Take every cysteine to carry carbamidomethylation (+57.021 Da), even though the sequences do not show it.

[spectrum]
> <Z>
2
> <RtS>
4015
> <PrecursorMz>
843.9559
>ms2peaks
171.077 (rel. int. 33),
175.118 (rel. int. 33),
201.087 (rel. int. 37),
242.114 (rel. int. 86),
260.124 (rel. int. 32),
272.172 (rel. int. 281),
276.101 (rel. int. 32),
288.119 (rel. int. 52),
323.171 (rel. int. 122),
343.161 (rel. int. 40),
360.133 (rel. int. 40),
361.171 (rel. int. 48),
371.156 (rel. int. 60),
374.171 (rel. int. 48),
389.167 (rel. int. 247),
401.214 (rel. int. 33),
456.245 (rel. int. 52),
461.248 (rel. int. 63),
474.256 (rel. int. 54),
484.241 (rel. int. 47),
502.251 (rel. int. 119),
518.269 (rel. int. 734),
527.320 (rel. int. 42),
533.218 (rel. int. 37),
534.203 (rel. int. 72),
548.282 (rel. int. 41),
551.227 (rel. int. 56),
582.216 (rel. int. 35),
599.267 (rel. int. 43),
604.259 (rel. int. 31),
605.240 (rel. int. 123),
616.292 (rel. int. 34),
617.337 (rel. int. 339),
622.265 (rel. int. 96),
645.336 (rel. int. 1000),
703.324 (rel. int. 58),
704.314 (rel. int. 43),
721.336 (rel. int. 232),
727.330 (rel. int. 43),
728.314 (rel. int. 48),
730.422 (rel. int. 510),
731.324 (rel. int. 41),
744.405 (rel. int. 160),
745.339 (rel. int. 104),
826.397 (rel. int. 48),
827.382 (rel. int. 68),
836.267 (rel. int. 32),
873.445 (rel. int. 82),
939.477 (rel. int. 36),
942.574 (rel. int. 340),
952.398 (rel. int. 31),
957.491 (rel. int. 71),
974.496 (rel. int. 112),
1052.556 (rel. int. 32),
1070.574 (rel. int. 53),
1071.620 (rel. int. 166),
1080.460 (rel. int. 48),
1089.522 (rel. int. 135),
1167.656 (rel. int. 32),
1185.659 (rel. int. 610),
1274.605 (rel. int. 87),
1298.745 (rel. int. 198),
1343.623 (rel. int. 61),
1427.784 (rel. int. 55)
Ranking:
1. TSAEINEVILVGGQTR [fairly high]
2. TASEINEVILVGGQTR [very low]
More than one sequence is compatible with the scan.
Modified residues: none
Elemental formula: C71H123N21O26
Precursor mass error: +1.4 ppm
Intensity explained: 59%
Bond coverage: 10 of 15
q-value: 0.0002
Protein: Chaperone protein DnaK (dnaK, Q3ZYV1)
Protein positions: 330-345
Residues the ladder does not order: T1-A3, V8-I9, G13-T15
Peak annotations for the leading candidate: y5 at 518.269 | y11 at 1185.659 | y7 at 730.422 | y9 at 942.574 | y6 at 617.337 | b4 at 389.167 | y12 at 1298.745 | y10 at 1071.620 | b5 at 502.251 | b7 at 745.339 | b3-H2O at 242.114 | b9 at 957.491 | b8-NH3 at 827.382 | y4 at 461.248 | b4-H2O at 371.156 | y13 at 1427.784 | a5 at 474.256 | b10 at 1070.574 | int INEV at 456.245 | int SAE at 288.119 | a4 at 361.171 | b8-H2O at 826.397 | b7-NH3 at 728.314 | b5-H2O at 484.241 | b7-H2O at 727.330 | b6-NH3 at 599.267 | int NEV at 343.161 | int AE at 201.087 | b9-H2O at 939.477 | b6 at 616.292 | y1 at 175.118 | b2-H2O at 171.077 | y11-H2O at 1167.656 | b10-H2O at 1052.556 | b3 at 260.124

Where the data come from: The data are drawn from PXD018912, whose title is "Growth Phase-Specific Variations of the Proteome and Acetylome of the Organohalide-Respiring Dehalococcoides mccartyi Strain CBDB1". Sample origin: Dehalococcoides mccartyi CBDB1. Sample conditions: strain: CBDB1; material: cells; medium: carbonate-buffered synthetic medium with acetate, hydrogen and 1,2,3-trichlorobenzene. Cleavage enzyme: trypsin.